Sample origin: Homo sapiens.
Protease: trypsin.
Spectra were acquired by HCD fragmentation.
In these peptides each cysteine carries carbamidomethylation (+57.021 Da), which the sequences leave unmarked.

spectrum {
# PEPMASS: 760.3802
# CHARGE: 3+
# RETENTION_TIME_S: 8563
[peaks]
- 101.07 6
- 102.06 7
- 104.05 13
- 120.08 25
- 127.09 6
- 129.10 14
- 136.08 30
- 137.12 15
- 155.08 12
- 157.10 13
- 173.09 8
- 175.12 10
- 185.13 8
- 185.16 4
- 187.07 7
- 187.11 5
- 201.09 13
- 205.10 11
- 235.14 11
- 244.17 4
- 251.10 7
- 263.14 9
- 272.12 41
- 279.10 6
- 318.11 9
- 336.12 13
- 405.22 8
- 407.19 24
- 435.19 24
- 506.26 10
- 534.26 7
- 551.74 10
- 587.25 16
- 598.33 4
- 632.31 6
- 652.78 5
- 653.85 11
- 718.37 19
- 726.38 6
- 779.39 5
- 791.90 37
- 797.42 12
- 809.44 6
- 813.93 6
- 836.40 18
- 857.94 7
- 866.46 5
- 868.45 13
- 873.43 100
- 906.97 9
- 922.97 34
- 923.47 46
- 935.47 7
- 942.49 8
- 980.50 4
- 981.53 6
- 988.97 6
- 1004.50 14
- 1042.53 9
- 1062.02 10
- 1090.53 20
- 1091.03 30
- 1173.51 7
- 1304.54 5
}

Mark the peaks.
873.43 (y14++); 923.47 (y15++ isotope); 272.12 (b3); 791.90 (y13++); 922.97 (y15++); 136.08 (immonium Y); 1091.03 (y18++ isotope); 120.08 (immonium F); 435.19 (b4); 407.19 (a4); 1090.53 (y18++); 718.37 (y12++); 129.10 (a2); 1004.50 (y16++); 157.10 (b2); 336.12 (internal-GDY); 653.85 (y11++); 235.14 (internal-YV-CO); 1062.02 (y17++); 506.26 (a5); 175.12 (y1); 263.14 (internal-YV); 251.10 (internal-DY-CO); 534.26 (b5); 102.06 (immonium E); 279.10 (internal-DY)

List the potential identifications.
VGDYVYFENSSSNPYLIRR, 0.99

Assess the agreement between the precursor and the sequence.
The m/z calculates to 760.3746, so the error is +7.4 ppm.

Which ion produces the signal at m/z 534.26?
m/z 534.26 is assigned as b5, that is, the first 5 residues (VGDYV), charge 1+.

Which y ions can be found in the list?
y1, y11, y12, y13, y14, y15, y16, y17 and y18.

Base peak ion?
For m/z 873.43, the assignment is y14++: the last 14 residues (YFENSSSNPYLIRR), charge 2+.